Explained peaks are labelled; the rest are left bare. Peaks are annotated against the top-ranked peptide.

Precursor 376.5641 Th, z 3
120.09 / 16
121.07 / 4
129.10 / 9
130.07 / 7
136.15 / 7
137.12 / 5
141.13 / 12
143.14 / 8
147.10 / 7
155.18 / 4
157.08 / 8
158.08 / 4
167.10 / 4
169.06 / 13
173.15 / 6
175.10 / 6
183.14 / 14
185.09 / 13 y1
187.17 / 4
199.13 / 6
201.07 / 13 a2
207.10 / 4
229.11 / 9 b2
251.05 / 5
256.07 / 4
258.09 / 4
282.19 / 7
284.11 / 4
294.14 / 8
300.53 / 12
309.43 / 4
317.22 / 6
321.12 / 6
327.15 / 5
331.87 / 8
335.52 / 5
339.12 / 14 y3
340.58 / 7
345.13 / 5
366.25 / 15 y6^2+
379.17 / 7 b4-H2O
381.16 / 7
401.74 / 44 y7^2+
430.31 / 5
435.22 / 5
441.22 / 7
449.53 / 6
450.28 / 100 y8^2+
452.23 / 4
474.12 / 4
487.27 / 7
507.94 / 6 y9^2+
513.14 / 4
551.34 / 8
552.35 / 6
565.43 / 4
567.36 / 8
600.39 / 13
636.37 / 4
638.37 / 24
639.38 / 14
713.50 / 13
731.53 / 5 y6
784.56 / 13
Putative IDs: {"LDPALIR(+10)PGR(+10)": "30%", "LDPALLR(+10)PGR(+10)": "30%", "IDPAILR(+10)PGR(+10)": "30%"}
The I/L forms fit the peaks equally well.
Observed mass: 1126.670 Da

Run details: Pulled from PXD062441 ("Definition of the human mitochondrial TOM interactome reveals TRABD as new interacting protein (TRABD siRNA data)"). Sample source (organism): Homo sapiens. Conditions of this sample: strain: HEK293 Flp-In T-REx; material: whole cell lysate; medium: SILAC DMEM high glucose with 10% dialyzed FBS; time: 72 h after siRNA transfection; silac mix: TRABD siRNA versus non-targeting siRNA. For digestion, trypsin was used. Fragmentation: HCD; instrument: Orbitrap Ascend. Low-resolution MS/MS; allow 0.5 m/z on fragment masses.